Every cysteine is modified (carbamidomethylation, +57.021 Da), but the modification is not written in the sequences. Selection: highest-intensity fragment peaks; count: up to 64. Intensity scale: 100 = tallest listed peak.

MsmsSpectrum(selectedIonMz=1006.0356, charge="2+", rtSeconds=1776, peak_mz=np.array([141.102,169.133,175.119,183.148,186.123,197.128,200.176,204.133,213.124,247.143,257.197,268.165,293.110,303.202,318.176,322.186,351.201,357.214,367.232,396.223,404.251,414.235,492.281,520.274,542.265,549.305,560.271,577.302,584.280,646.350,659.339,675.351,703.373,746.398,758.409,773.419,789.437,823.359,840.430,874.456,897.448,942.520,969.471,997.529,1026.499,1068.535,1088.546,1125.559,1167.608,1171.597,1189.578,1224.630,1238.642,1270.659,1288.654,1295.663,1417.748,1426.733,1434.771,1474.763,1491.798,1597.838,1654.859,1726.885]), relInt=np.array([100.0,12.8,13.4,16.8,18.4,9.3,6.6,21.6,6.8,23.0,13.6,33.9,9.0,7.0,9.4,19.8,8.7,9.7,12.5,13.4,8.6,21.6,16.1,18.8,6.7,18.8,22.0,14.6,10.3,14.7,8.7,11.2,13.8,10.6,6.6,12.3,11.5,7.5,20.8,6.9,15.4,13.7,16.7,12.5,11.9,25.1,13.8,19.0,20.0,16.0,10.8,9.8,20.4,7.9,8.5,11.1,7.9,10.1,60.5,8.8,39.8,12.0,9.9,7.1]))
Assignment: no peptide assigned
Precursor neutral mass: 2010.057 Da

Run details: This sample is of Escherichia coli origin. The proteins underwent trypsin digestion. Mass spectrometer Q Exactive, fragmentation HCD.